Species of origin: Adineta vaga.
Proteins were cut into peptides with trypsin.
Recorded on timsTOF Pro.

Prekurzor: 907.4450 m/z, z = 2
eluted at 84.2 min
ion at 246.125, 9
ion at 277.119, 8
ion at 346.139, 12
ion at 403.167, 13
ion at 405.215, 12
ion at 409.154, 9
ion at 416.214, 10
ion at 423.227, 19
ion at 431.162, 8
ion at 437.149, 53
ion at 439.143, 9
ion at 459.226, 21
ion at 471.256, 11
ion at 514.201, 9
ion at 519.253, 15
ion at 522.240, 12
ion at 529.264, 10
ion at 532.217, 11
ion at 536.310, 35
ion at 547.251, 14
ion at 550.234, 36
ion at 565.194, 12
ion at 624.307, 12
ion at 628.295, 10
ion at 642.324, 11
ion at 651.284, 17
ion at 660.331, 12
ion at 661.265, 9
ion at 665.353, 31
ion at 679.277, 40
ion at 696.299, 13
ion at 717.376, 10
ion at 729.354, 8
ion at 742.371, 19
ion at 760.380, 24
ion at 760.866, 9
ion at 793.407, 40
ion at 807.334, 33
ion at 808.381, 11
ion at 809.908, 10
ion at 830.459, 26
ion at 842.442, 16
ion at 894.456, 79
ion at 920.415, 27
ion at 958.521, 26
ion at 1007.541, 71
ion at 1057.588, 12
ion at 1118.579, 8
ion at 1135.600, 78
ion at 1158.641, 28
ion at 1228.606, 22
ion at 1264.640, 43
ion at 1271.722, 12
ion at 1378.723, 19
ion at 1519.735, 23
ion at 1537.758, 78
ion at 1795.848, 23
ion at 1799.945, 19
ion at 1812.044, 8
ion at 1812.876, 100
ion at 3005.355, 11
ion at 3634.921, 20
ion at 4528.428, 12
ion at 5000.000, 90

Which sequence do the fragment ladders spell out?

Precursor record: m/z 907.4450 | charge 2+ | neutral mass 1812.875 Da.

Reading the y ions from the C-terminus, with water plus a proton (19.018) as the start:
y(n) 423.227: +404.209 = unidentified residues
y(n) 536.310: +113.083 = L/I
y(n) 665.353: +129.043 = E
y(n) 793.407: +128.054 = Q
y(n) 894.456: +101.049 = T
y(n) 1007.541: +113.085 = L/I
y(n) 1135.600: +128.059 = Q
y(n) 1264.640: +129.040 = E
y(n) 1537.758: +273.118 = a gap, perhaps C(+57.02) + L/I, or S + W
From the last y ion to the intact peptide (MH+): 276.12 = a gap, perhaps E + F

b ions read from the N-terminal end; the starting point is a proton (1.007):
b2 277.119: +276.112 = a gap, perhaps E + F
b3 437.149: +160.030 = C(+57.02)
b4 550.234: +113.085 = L/I
b5 679.277: +129.043 = E
b6 807.334: +128.057 = Q
b7 920.415: +113.081 = L/I

Combined: (276.112 Da)C[+57.0215]LEQLTQEL(404.209 Da). These steps give only the mass of each gap. Leu and Ile weigh the same, so both are written L.

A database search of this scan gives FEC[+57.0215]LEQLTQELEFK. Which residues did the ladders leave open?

Gap 276.112 -> FE (276.111)
Gap 404.209 -> EFK (404.206)
Peptide mass: 1812.860 Da (calculated).

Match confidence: 99%
Labelled peaks: 423.227 -> y(3), 536.310 -> y(4), 665.353 -> y(5), 793.407 -> y(6), 894.456 -> y(7), 1007.541 -> y(8), 1135.600 -> y(9), 1264.640 -> y(10), 1537.758 -> y(12), 277.119 -> b(2), 437.149 -> b(3), 550.234 -> b(4), 679.277 -> b(5), 807.334 -> b(6), 920.415 -> b(7), 405.215 -> y(3)-H2O, 1118.579 -> y(9)-NH3, 624.307 -> y(10)-NH3^2, 1519.735 -> y(12)-H2O, 760.380 -> y(12)-H2O^2, 760.866 -> y(12)-NH3^2, 661.265 -> b(5)-H2O, 409.154 -> a(3), 522.240 -> a(4), 651.284 -> a(5), 403.167 -> internal EC[+57.0215]L, 471.256 -> internal QLTQ